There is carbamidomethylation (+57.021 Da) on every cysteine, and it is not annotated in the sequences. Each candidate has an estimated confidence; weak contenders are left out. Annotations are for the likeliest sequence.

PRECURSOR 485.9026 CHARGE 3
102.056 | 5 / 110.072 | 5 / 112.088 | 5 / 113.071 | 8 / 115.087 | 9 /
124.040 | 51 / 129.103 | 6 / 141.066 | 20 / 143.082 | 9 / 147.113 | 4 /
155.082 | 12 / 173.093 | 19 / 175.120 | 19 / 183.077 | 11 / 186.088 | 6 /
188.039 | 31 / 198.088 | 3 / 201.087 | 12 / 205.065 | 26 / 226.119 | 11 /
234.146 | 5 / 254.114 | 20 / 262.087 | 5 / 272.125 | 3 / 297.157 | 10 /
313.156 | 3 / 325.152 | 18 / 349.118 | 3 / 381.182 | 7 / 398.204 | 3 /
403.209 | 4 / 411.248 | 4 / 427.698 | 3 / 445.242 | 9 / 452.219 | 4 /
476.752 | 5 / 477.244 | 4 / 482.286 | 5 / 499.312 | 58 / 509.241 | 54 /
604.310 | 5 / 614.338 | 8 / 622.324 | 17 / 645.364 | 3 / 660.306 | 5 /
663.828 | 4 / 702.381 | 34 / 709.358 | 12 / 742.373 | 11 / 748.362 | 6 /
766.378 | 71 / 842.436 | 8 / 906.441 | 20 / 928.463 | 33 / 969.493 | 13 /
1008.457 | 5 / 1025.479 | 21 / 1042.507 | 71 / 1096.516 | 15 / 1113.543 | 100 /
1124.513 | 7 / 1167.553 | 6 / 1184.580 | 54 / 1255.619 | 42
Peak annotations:
y1	175.120
y4	499.312
y5	614.338
y8	928.463
y9	1042.507
y10	1113.543
y11	1184.580
y12	1255.619
y13++	663.828
b2	201.087
b3	272.125
y3-NH3	411.248
y4-NH3	482.286
y9-NH3	1025.479
y10-NH3	1096.516
y11-NH3	1167.553
b2-H2O	183.077
b3-H2O	254.114
b4-H2O	325.152
a1	102.056
a2	173.093
int. AA-CO	115.087
int. AA	143.082
int. AN	186.088
immonium R-NH3	112.088
First choice: EAAAANGQEDAPRR
Probability correct: 0.99
Calculated mass: 1454.6862 Da
Error: -0.2 ppm
Share of listed intensity explained: 52%
Cleavages seen: 9 of 13
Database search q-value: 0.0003
Protein match: RNA chaperone ProQ (proQ, A0ABD0BR87)
Position in protein: 123-136
Species: Enterobacter cloacae
Residues whose order the peaks leave open: G7-E9, A11-R13

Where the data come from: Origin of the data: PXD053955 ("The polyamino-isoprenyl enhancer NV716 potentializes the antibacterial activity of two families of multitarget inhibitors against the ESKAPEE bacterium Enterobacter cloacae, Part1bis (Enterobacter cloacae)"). Origin (species): Enterobacter cloacae. Conditions of this sample: strain: ATCC 23355; material: cell lysate; extract: streptavidin enrichment of click-labelled proteins. Enzymatic digestion was performed using trypsin. Instrument: Q Exactive Plus. Charge deconvolution was applied to those fragments whose charge was readable.